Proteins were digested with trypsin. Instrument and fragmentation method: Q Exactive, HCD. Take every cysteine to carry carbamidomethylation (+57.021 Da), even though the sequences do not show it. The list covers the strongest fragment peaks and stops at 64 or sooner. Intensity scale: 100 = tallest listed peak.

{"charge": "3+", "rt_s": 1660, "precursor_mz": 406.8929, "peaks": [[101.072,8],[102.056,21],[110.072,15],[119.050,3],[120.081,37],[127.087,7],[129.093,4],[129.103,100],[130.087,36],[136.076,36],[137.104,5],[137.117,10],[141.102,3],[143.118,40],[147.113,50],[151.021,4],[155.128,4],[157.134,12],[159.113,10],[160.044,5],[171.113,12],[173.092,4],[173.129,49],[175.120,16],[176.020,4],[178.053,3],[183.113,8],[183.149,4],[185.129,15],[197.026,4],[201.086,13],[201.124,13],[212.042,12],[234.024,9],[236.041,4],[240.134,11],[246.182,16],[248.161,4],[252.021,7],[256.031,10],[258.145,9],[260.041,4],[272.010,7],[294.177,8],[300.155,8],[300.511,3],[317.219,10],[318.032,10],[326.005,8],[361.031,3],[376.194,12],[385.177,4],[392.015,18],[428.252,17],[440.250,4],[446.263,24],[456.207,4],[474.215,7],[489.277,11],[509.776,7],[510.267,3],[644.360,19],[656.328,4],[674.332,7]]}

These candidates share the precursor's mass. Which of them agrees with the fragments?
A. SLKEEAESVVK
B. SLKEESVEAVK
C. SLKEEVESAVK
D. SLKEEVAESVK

Answer: B

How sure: 0.99
Explained peaks: {"imm. E": 102.056, "y1-18": 129.103, "y1-17": 130.087, "y1": 147.113, "y3^2": 159.113, "a2": 173.129, "b2-18": 183.113, "b2": 201.124, "y2": 246.182, "int(VEA)": 300.155, "y3": 317.219, "y4-18": 428.252, "b4-18": 440.250, "y4": 446.263, "y9^2": 509.776, "b6-18": 656.328, "b6": 674.332}